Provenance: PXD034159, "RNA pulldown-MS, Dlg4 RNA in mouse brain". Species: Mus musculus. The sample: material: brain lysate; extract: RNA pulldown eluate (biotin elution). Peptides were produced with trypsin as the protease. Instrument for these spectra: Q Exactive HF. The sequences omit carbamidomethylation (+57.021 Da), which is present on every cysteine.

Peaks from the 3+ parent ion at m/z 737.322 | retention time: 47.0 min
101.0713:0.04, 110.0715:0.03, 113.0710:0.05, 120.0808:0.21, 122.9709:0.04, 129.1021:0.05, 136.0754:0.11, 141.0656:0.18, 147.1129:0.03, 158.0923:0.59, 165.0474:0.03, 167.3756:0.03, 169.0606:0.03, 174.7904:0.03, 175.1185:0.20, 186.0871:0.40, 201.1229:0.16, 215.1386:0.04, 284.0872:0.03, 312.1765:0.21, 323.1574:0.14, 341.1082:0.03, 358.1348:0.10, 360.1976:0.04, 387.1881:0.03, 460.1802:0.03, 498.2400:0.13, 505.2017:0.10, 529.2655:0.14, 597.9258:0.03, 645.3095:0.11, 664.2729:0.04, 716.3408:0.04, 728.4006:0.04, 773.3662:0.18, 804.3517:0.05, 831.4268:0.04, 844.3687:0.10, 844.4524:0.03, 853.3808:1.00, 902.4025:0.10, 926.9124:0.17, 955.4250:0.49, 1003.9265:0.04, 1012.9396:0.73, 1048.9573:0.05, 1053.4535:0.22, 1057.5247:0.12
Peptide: NAN[Deamidated]GFPYREEEEGAFGEHR
ID confidence: firm, 99%
Theoretical neutral mass: 2208.9461 Da; Explained intensity: 79%; Bonds covered: 11 of 18; Source protein: Microtubule-associated protein 2 (Map2, P20357); Position in protein: 44-62; Species: Mus musculus; Precursor neutral mass: 2208.944 Da
Peak assignments: imm. H (110.07); imm. F (120.08); imm. Y (136.08); a2 (158.09); b2-NH3 (169.06); y1 (175.12); b2 (186.09); b3-NH3 (284.09); y2 (312.18); y5++ (323.16); b4-NH3 (341.11); b4 (358.13); y7++ (387.19); y4 (498.24); b5 (505.20); y5 (645.31); y6 (716.34); y7 (773.37); int. PYREEE (804.35); y14-H2O++ (844.37); y14++ (853.38); y8 (902.40); y15++ (926.91); y16++ (955.43); y17-H2O++ (1003.93); y17++ (1012.94)